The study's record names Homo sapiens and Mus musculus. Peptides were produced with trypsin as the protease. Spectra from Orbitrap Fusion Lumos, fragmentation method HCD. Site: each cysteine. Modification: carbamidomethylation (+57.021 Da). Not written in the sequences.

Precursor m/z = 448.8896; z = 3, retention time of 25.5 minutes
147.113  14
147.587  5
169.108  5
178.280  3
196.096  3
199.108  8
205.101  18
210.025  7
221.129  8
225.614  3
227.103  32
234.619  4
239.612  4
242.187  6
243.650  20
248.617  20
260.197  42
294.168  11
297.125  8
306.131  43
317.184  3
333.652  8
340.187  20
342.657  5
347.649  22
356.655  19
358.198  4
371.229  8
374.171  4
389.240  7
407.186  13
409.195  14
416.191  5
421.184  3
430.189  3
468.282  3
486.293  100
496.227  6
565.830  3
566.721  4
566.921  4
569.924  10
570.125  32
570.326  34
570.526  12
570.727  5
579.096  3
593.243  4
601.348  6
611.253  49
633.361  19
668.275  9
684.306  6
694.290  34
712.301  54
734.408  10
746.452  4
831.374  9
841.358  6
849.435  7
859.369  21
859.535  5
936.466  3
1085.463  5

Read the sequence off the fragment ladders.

Precursor: m/z 448.8896; charge: 3+; neutral mass: 1343.647 Da.

The y-ion series, read from the C-terminus, with a start of 19.018 (water plus a proton):
y1 147.113: +128.095 = K
y2 260.197: +113.084 = L/I
y3 389.240: +129.043 = E
y4 486.293: +97.053 = P
y5 633.361: +147.068 = F
y6 734.408: +101.047 = T
y7 849.435: +115.027 = D
y8 936.466: +87.031 = S
Delta (MH+ - last y): 408.19 = a stretch of undetermined residues

b series, read from the N-terminus, starting from a proton (1.007):
b2 294.168: +293.161 = maybe H + R; order not shown
b3 409.195: +115.027 = D
b4 496.227: +87.032 = S
b5 611.253: +115.026 = D
b6 712.301: +101.048 = T
b7 859.369: +147.068 = F
b9 1085.463: +226.094 = maybe E + P; order not shown
The gap from the last b ion to the whole peptide (MH+, less water) is 241.18, which corresponds to maybe K + L/I; order not shown

What the steps support is <gap 293.161>DSDTFPELK; they leave the rest open. Any L could be I.

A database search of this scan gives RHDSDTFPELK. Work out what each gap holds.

293.161 Da is RH, whose residues add up to 293.160.
Peptide mass: 1343.647 Da (calculated).

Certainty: 99%
Ions assigned: 147.113 y1+ | 147.587 b2++ | 196.096 b3-H2O++ | 199.108 internal-PE-CO | 205.101 b3++ | 227.103 internal-PE | 239.612 b4-H2O++ | 242.187 y2-H2O+ | 243.650 y4++ | 248.617 b4++ | 260.197 y2+ | 294.168 b2+ | 297.125 b5-H2O++ | 306.131 b5++ | 317.184 y5++ | 340.187 internal-PEL | 347.649 b6-H2O++ | 356.655 b6++ | 371.229 y3-H2O+ | 374.171 internal-FPE | 389.240 y3+ | 409.195 b3+ | 421.184 b7-H2O++ | 430.189 b7++ | 468.282 y4-H2O+ | 486.293 y4+ | 496.227 b4+ | 593.243 b5-H2O+ | 611.253 b5+ | 633.361 y5+ | 684.306 a6+ | 694.290 b6-H2O+ | 712.301 b6+ | 734.408 y6+ | 831.374 a7+ | 841.358 b7-H2O+ | 849.435 y7+ | 859.369 b7+ | 936.466 y8+ | 1085.463 b9+